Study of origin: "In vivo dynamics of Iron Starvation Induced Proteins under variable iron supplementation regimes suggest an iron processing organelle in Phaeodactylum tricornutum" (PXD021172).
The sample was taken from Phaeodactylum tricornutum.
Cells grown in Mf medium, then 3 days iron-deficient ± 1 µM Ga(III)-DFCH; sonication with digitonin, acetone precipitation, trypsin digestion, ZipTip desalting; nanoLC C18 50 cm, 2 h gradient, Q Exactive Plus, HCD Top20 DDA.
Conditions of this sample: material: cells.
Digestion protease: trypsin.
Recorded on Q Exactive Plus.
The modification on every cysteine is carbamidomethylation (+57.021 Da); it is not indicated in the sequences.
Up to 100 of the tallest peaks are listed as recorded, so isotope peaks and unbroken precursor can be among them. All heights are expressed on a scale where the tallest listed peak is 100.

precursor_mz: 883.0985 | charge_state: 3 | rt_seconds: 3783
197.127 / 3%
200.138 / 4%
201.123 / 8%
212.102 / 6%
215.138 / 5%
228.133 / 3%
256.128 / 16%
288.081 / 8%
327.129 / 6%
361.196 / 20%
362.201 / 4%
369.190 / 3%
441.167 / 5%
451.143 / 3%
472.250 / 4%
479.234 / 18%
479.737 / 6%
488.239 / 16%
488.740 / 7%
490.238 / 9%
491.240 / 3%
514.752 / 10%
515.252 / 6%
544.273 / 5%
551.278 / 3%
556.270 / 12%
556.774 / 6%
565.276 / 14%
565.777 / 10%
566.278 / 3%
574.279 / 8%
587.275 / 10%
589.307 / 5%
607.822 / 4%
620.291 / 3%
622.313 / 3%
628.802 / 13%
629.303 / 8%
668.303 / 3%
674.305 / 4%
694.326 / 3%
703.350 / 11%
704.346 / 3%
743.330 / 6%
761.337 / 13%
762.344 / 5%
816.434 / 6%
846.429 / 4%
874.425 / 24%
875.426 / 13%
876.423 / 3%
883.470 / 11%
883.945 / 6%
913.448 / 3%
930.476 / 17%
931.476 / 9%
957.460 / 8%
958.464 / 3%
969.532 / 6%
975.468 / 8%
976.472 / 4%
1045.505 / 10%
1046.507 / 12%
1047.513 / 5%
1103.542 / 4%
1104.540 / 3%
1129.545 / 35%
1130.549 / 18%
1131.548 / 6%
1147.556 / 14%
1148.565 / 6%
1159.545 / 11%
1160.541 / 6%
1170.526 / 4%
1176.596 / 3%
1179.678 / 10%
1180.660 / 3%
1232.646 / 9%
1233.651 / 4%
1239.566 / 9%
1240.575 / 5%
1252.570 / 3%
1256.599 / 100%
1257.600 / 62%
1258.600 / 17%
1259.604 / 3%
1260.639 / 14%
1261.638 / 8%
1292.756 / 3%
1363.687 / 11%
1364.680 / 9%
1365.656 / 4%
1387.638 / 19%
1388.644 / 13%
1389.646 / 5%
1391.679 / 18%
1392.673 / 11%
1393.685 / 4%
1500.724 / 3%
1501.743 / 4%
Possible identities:
1) RLSDDSSLTATLMPNDNLNVEWR | almost certain
Theoretical neutral mass: 2646.2708 Da; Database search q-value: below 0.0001
Peak identities:
y10	1256.60
y10 iso1	1257.60
b11-H2O	1129.55
b8	874.43
y2	361.20
y11	1387.64
b9-H2O 2+	479.23
b11-H2O iso1	1130.55
b13	1391.68
y7	930.48
y10 iso2	1258.60
b9 2+	488.24
b11-H2O 2+	565.28
b11	1147.56
b12	1260.64
y11 iso1	1388.64
b7	761.34
y10 2+	628.80
b8 iso1	875.43
b10	1046.51
b13 iso1	1392.67
a13	1363.69
y5	703.35
y9	1159.55
y8	1045.51
b10-H2O 2+	514.75
b11-H2O 2+ iso1	565.78
b5	587.28
y3	490.24
y7 iso1	931.48
y10-NH3	1239.57
a12	1232.65
a13 iso1	1364.68
b12 iso1	1261.64
y10 2+ iso1	629.30
b9	975.47
internal LS	201.12
b9-H2O	957.46
b11 2+	574.28
b9 2+ iso1	488.74
b11-H2O iso2	1131.55
y6	816.43
b10-H2O 2+ iso1	515.25
b9-H2O 2+ iso1	479.74
internal PN	212.10
b7-H2O	743.33
y9 iso1	1160.54
b11 iso1	1148.57
internal PND	327.13
b7 iso1	762.34
y4	589.31
y11 iso2	1389.65
internal LT	215.14
b10 iso1	1047.51
y10-NH3 iso1	1240.58
a12 iso1	1233.65
a8	846.43
b4	472.25
b6	674.31
internal NL-CO	200.14
y2 iso1	362.20
b13 iso2	1393.69
b9 iso1	976.47
internal LT-H2O	197.13
b8 iso2	876.42
y12	1500.72
b11-H2O 2+ iso2	566.28
b9-H2O iso1	958.46
internal NL	228.13
y11 2+	694.33
y10-NH3 2+	620.29
y7-NH3	913.45
y10 iso3	1259.60
b12-NH3 2+	622.31
y3 iso1	491.24